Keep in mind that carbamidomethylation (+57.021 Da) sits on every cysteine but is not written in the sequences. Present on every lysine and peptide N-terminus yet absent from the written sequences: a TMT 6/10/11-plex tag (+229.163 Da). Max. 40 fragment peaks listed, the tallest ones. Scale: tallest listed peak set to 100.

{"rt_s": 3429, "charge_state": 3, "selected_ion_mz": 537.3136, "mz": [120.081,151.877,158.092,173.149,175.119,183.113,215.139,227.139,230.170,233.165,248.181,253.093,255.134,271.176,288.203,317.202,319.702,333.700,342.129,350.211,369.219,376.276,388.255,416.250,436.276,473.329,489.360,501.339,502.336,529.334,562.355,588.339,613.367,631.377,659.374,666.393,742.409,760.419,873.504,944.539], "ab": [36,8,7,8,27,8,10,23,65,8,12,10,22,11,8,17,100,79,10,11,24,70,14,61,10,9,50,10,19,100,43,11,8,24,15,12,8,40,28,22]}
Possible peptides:
  WIHALEETILR (very high)
Mods: only the fixed ones | Molecular formula: C72[13C]4H121N18[15N]O19 | Monoisotopic mass: 1608.9191 Da | Bond coverage: 9 of 10 | Organism: Rattus norvegicus | Precursor neutral mass: 1608.919 Da | Order not fixed by the main ion series: T8-I9
Peaks accounted for:
y1-NH3: 158.092
y1: 175.119
TI internal: 215.139
cleaved tag: 230.170
y2-NH3: 271.176
y2: 288.203
b3(2+): 333.700
b4(2+): 369.219
a1: 388.255
b1: 416.250
a2: 501.339
y4: 502.336
b2: 529.334
y5-H2O: 613.367
y5: 631.377
b3: 666.393
y6-H2O: 742.409
y6: 760.419
y7: 873.504
y8: 944.539

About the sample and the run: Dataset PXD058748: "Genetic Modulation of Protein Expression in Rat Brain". Species: Rattus norvegicus. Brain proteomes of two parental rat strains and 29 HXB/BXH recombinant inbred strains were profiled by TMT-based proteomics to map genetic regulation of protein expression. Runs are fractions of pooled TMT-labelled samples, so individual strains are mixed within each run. Conditions of this sample: material: whole brain. Proteins were cut into peptides with trypsin. The instrument in this experiment was Orbitrap Fusion; ions were fragmented by HCD.